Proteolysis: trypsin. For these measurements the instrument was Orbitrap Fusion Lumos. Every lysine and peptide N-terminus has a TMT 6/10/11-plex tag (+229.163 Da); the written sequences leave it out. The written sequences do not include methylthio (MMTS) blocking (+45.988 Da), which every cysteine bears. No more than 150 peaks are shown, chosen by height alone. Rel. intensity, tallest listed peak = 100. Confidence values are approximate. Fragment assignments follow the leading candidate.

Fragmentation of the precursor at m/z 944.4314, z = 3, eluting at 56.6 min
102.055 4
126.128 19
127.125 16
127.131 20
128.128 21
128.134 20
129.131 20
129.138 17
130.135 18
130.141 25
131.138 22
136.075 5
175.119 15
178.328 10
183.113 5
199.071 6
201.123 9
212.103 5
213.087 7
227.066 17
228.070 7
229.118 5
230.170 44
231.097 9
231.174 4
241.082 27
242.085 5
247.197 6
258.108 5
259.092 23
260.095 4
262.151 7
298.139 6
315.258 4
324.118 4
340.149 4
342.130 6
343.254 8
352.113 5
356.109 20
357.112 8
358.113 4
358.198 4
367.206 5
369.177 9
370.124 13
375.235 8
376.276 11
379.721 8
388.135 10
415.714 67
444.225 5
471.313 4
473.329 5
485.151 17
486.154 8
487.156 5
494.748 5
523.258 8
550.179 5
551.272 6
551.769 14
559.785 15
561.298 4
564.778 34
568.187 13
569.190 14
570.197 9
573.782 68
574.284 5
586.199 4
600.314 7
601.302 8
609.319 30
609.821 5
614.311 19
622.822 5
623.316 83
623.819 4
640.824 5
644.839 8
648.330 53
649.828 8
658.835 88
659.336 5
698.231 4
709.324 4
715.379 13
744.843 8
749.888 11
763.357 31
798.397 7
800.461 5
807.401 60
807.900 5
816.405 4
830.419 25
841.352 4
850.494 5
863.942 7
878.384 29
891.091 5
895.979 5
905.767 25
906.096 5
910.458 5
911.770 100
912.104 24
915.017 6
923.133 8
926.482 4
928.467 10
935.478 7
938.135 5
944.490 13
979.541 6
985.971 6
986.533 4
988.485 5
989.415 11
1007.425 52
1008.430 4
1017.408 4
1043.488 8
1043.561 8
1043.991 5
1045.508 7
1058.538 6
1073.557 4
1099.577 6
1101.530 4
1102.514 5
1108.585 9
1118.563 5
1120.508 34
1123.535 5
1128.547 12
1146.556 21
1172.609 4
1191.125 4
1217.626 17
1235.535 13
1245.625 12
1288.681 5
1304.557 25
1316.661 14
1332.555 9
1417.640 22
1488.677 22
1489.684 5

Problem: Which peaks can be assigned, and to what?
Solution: 175.119 y1+, 262.151 y2+, 375.235 y3+, 561.298 y5+, 648.330 y6+, 763.357 y7+, 878.384 y8+, 1007.425 y9+, 1120.508 y10+, 1235.535 y11+, 358.198 b4++, 830.419 b5+, 415.714 b5++, 444.225 b6++, 988.485 b7+, 494.748 b7++, 1045.508 b8+, 523.258 b8++, 1146.556 b9+, 573.782 b9++, 1245.625 b10+, 623.316 b10++, 1316.661 b11+, 658.835 b11++, 715.379 b12++, 989.415 y9-H2O+, 1304.557 y12-H3PO4+, 1417.640 y13-H3PO4+, 709.324 y13-H3PO4++, 1488.677 y14-H3PO4+, 744.843 y14-H3PO4++, 1128.547 b9-H2O+, 564.778 b9-H2O++, 614.311 b10-H2O++, 649.828 b11-H2O++, 749.888 b13-H3PO4++, 807.401 b14-H3PO4++, 863.942 b15-H3PO4++, 928.467 b16-H3PO4++, 985.971 b17-H3PO4++, 1043.488 b18-H3PO4++, 1118.563 a9+, 1217.626 a10+, 911.770 precursor-H3PO4+++, 183.113 int(TV-H2O), 201.123 int(TV), 229.118 int(DI), 102.055 Imm-E, 230.170 tag ion, 126.128 reporter ion, 127.125 reporter ion, 127.131 reporter ion, 128.128 reporter ion, 128.134 reporter ion, 129.131 reporter ion, 129.138 reporter ion, 130.135 reporter ion, 130.141 reporter ion, 131.138 reporter ion, 231.174 tag ion M+1, 574.284 b9++ M+1, 623.819 b10++ M+1, 659.336 b11++ M+1, 807.900 b14-H3PO4++ M+1, 912.104 precursor-H3PO4+++ M+1, 1008.430 y9+ M+1, 1043.991 b18-H3PO4++ M+1, 1489.684 y14-H3PO4+ M+1

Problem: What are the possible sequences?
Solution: ERAEDGTGTVAIS(ph)DIEDDSGELSR
Estimated probability: 0.98

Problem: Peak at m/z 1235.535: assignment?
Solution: Ion y11+ is the peak at m/z 1235.535: the last 11 residues (DIEDDSGELSR), charge 1+.

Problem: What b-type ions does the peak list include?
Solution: b4, b5, b6, b7, b8, b9, b10, b11 and b12.

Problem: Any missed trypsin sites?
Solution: The sequence shows 1: after R2.

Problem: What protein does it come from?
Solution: Afadin- and alpha-actinin-binding protein (Ssx2ip, Q8VC66), residues 301 to 324.